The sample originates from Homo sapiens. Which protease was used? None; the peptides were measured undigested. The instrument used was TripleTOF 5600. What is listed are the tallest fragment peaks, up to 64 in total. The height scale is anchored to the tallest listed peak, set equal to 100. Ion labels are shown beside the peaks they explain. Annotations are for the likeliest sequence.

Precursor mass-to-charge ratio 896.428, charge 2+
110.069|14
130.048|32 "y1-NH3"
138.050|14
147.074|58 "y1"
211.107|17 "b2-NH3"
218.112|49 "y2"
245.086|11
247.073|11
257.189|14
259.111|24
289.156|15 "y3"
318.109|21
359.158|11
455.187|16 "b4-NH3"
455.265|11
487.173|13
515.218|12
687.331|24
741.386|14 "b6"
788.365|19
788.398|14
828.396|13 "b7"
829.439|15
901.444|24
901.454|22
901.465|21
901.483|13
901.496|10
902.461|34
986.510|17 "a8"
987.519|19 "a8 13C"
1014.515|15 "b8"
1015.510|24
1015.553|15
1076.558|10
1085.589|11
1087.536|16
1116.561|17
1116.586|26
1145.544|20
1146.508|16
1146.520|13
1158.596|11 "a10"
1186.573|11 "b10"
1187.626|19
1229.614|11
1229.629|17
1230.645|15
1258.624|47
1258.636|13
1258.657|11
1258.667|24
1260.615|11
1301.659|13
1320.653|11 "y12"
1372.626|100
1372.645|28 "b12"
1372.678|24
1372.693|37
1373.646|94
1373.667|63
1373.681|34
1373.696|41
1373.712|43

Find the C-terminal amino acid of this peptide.
Glutamine (Q).

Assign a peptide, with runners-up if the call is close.
LNEDLRSWTAADMAAQ
Probability correct: 99%
Also possible: none